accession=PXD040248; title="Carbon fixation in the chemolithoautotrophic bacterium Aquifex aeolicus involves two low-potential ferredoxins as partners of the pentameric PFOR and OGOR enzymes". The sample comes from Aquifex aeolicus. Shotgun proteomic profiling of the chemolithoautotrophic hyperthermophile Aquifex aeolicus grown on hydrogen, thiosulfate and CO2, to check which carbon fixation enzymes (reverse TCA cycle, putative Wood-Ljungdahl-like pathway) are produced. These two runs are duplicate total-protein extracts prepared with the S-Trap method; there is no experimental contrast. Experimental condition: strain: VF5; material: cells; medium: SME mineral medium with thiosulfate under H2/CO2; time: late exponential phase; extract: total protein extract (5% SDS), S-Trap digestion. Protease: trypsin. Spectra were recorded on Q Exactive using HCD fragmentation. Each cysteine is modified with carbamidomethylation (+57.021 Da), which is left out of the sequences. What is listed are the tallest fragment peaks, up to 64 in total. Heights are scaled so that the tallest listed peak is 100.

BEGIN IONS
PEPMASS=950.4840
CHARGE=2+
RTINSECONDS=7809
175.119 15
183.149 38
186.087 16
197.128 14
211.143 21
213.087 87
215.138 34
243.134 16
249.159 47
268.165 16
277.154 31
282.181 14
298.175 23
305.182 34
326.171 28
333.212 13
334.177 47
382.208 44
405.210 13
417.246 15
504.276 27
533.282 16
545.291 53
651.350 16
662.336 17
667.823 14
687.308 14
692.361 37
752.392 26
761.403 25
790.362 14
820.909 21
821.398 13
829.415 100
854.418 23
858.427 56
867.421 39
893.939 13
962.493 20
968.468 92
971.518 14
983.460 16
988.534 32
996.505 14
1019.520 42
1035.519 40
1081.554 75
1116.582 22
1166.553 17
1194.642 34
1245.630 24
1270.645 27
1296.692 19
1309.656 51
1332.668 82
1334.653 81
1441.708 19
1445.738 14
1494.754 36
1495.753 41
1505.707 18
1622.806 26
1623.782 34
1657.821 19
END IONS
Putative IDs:
1) ELPDISEQNLVEEVSAK	0.98
Modifications: none
Molecular formula: C81H134N20O32
Theoretical neutral mass: 1898.9473 Da
Matched intensity: 24%
Backbone bonds with an ion: 9 of 16
Source protein: Carbamoyl phosphate synthase small chain (carA, O66727)
Position in protein: 148-164
Neutral mass: 1898.953 Da
Order not shown by the fragments: E1-L2, P3-D4, N9-L10, E12-V14, S15-K17
Assignments:
y3 +SAK: 305.182
y6 +EEV: 662.336
y7 +V: 761.403
y9 +NL: 988.534
y10 +Q: 1116.582
y11 +E: 1245.630
y12 +S: 1332.668
y13 +I: 1445.738
y15 +PD: 1657.821
y15(2+): 829.415
b2 +EL: 243.134
y9-NH3: 971.518
y15-NH3(2+): 820.909
a2: 215.138
internal LPD: 326.171
Looks chimeric with: LYGAGQDLLTDTFSGNVK [z=2] - b2 277.154, b3 334.177, b4 405.210, y4 417.246, y5 504.276, y6 651.350, y7 752.392, y8 867.421, y9 968.468, y10 1081.554, y11 1194.642, y12 1309.656, y16 1622.806